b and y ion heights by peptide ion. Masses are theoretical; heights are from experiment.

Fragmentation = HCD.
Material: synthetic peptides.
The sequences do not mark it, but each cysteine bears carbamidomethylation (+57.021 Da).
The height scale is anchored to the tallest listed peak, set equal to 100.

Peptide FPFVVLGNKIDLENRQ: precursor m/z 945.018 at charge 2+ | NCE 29
147.076;1 y1 | 245.128;34 b2 | 303.178;3 y2 | 392.197;40 b3 |
417.220;23 y3 | 491.265;46 b4 | 546.263;10 y4 | 590.334;38 b5 |
593.812;4 y10++ | 650.354;10 y11++ | 659.347;43 y5 | 699.889;18 y12++ |
703.418;25 b6 | 749.423;22 y13++ | 760.439;6 b7 | 774.374;27 y6 |
822.957;19 y14++ | 871.483;52 y15++ | 871.983;38 b15++ | 874.482;5 b8 |
887.458;32 y7 | 1002.577;8 b9 | 1015.553;17 y8 | 1115.661;9 b10 |
1129.596;20 y9 | 1186.617;100 y10 | 1230.688;16 b11 | 1299.702;71 y11 |
1343.772;4 b12 | 1398.770;52 y12 | 1472.815;7 b13 | 1497.838;12 y13 |
1644.907;15 y14

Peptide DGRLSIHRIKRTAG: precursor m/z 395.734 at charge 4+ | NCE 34
147.076;2 y2 | 165.082;2 b3++ | 173.056;1 b2 | 248.124;1 y3 |
265.140;3 b5++ | 313.526;11 y8+++ | 329.157;11 b3 | 351.221;2 y9+++ |
380.232;3 y10+++ | 401.256;12 y7++ | 404.225;3 y4 | 442.241;6 b4 |
469.786;100 y8++ | 488.967;31 y13+++ | 526.328;27 y9++ | 529.273;21 b5 |
532.320;5 y5 | 569.844;17 y10++ | 626.386;5 y11++ | 645.404;5 y6

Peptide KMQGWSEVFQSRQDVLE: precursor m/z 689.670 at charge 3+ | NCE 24
148.060;42 y1 | 260.143;1 b2 | 261.145;36 y2 | 316.155;1 b5++ |
360.213;1 y3 | 388.201;1 b3 | 424.192;1 b7++ | 473.726;3 b8++ |
487.749;1 y8++ | 547.260;2 b9++ | 561.283;2 y9++ | 603.298;2 y5 |
611.290;2 b10++ | 631.302;2 b5 | 654.806;1 b11++ | 718.334;1 b6 |
732.856;4 b12++ | 759.400;1 y6 | 796.886;3 b13++ | 840.405;1 y14++ |
846.432;6 y7 | 847.377;7 b7 | 854.399;36 b14++ | 903.933;100 b15++ |
904.434;88 y15++ | 946.445;11 b8 | 960.475;57 b16++ | 974.490;4 y8 |
1093.514;1 b9 | 1121.559;2 y9 | 1221.572;1 b10

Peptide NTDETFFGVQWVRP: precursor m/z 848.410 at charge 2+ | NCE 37
116.071;5 y1 | 216.098;49 b2 | 272.172;49 y2 | 331.125;21 b3 |
371.240;24 y3 | 557.319;28 y4 | 685.378;35 y5 | 841.468;100 y7 |
988.536;93 y8 | 1135.605;69 y9 | 1236.652;58 y10 | 1365.695;17 y11 |
1480.722;23 y12

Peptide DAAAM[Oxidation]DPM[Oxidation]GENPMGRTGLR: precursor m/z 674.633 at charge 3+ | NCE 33
175.119;7 y1 | 187.071;32 b2 | 258.108;26 b3 | 329.146;10 b4 |
444.248;3 y8++ | 446.272;1 y4 | 476.181;1 b5 | 501.269;9 y9++ |
565.790;1 y10++ | 594.301;11 y11++ | 667.819;5 y12++ | 716.345;100 y13++ |
773.859;20 y14++ | 847.376;13 y15++ | 882.895;10 y16++ | 918.414;6 y17++

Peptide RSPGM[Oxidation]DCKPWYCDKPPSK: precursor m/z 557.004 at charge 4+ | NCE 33
147.113;46 y1 | 186.120;4 y5+++ | 214.629;5 y4++ | 234.145;14 y2 |
244.140;22 b2 | 273.129;7 b5++ | 278.676;6 y5++ | 330.642;8 b6++ |
331.198;18 y3 | 398.215;61 b4 | 416.205;9 y7++ | 426.538;4 y10+++ |
428.250;100 y4 | 474.705;15 b8++ | 497.737;9 y8++ | 522.579;24 y12+++ |
523.231;20 b9++ | 545.250;22 b5 | 556.345;17 y5 | 616.271;39 b10++ |
632.273;10 b15+++ | 639.303;60 y10++ | 660.277;40 b6 | 661.292;16 y16+++ |
671.372;33 y6 | 693.634;8 b17+++ | 697.803;15 b11++ | 703.350;7 y11++ |
820.308;21 b7 | 831.403;34 y7 | 835.331;10 b13++ | 840.879;7 y13++ |
948.403;19 b8 | 994.466;14 y8 | 1277.598;5 y10

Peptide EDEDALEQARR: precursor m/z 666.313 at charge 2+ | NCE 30
175.119;17 y1 | 245.077;6 b2 | 331.220;1 y2 | 374.119;2 b3 |
386.725;3 y6++ | 402.257;1 y3 | 422.243;100 y7++ | 479.757;16 y8++ |
489.146;3 b4 | 530.316;10 y4 | 544.278;97 y9++ | 560.183;7 b5 |
601.792;24 y10++ | 659.358;3 y5 | 673.268;1 b6 | 772.442;2 y6 |
802.310;1 b7 | 958.506;1 y8 | 1157.507;10 b10

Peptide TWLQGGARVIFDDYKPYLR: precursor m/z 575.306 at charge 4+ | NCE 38
175.119;11 y1 | 274.663;7 y4++ | 288.134;27 b2 | 288.203;2 y2 |
338.711;4 y5++ | 401.218;1 b3 | 420.242;4 y6++ | 451.266;4 y3 |
477.756;3 y7++ | 535.269;2 y8++ | 548.319;100 y4 | 590.649;2 y15+++ |
608.803;1 y9++ | 633.336;5 y16+++ | 671.030;3 y17+++ | 676.414;11 y5 |
839.477;10 y6 | 856.960;3 y14++ | 885.470;41 y15++ | 949.500;15 y16++ |
954.504;8 y7 | 1006.042;2 y17++ | 1069.531;4 y8 | 1216.600;3 y9 |
1329.684;1 y10 | 1428.752;1 y11 | 1459.733;1 b13